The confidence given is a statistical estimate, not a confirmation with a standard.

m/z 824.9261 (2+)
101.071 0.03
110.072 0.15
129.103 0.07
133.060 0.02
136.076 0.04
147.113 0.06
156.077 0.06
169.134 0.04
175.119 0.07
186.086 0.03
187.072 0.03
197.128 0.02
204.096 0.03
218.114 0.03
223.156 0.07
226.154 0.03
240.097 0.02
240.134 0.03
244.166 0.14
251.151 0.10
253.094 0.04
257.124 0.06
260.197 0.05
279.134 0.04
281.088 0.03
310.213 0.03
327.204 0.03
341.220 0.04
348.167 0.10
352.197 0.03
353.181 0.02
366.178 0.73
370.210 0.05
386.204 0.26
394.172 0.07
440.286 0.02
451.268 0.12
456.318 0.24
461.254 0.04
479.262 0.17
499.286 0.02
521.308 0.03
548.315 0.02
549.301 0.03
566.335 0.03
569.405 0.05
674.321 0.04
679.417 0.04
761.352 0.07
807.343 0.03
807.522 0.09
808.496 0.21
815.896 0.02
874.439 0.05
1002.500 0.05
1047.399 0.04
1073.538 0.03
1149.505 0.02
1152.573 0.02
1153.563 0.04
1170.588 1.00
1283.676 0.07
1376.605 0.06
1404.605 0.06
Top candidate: LDHLPAQLSGGEQQR
Posterior probability: 99%
Chemical formula: C69H113N23O24
Calculated monoisotopic mass: 1647.8329 Da
Precursor error: +2.9 ppm
Share of listed intensity explained: 62%
Cleavages seen: 8 of 14
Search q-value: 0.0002
Observed mass: 1647.838 Da
Order not fixed by the main ion series: L1-H3, G10-Q14
Annotation: 1170.588 [y11], 366.178 [b3], 386.204 [int. QLSG], 479.262 [b4], 110.072 [imm H], 451.268 [a4], 251.151 [int. HL], 348.167 [b3-H2O], 761.352 [y7], 1283.676 [y12], 175.119 [y1], 223.156 [int. HL-CO], 257.124 [int. QQ], 874.439 [y8], 1002.500 [y9], 1153.563 [y11-NH3], 461.254 [b4-H2O], 253.094 [int. DH], 674.321 [y6], 1073.538 [y10], 187.072 [int. GE], 101.071 [imm Q], 1152.573 [y11-H2O]

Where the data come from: The enzyme used for digestion was trypsin. Run on Q Exactive.